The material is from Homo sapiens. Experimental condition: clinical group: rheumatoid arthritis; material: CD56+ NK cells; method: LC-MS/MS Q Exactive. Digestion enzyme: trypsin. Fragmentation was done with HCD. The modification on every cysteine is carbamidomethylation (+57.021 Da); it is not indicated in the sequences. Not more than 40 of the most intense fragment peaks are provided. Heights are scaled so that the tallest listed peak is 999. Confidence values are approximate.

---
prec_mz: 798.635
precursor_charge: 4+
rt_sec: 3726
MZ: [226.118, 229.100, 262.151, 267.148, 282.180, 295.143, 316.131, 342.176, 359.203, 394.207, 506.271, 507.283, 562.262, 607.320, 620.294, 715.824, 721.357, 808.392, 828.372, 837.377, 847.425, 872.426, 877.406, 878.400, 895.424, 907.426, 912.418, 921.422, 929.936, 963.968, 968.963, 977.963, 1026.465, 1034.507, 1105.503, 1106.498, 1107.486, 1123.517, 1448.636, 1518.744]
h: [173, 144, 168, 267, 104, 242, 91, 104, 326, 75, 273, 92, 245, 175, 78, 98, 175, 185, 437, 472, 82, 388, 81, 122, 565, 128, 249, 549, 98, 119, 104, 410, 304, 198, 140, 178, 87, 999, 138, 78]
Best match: ENDEDDVHQRPLPQPALLPMSSNTFPSR with an M+1 precursor - high
Modified residues: none
Calculated monoisotopic mass: 3189.5149 Da
Backbone bonds with an ion: 13 of 27
From protein: Lymphocyte cytosolic protein 2 (LCP2, Q13094)
Position in protein: 318-345
Ion assignments: internal PQ at 226.118, internal PM at 229.100, y2 at 262.151, internal PAL at 282.180, internal PMS at 316.131, y3-NH3 at 342.176, y3 at 359.203, internal PQPA at 394.207, y4 at 506.271, y10 2+ at 562.262, y5 at 607.320, y6 at 721.357, y7 at 808.392, b14-H2O 2+ at 828.372, b14 2+ at 837.377, y8-H2O at 877.406, y8-NH3 at 878.400, y8 at 895.424, b16-H2O 2+ at 912.418, b16 2+ at 921.422, b17-H2O 2+ at 968.963, b17 2+ at 977.963, y9 at 1026.465, b18 2+ at 1034.507, y10-H2O at 1105.503, y10-NH3 at 1106.498, y10 at 1123.517, b12 at 1448.636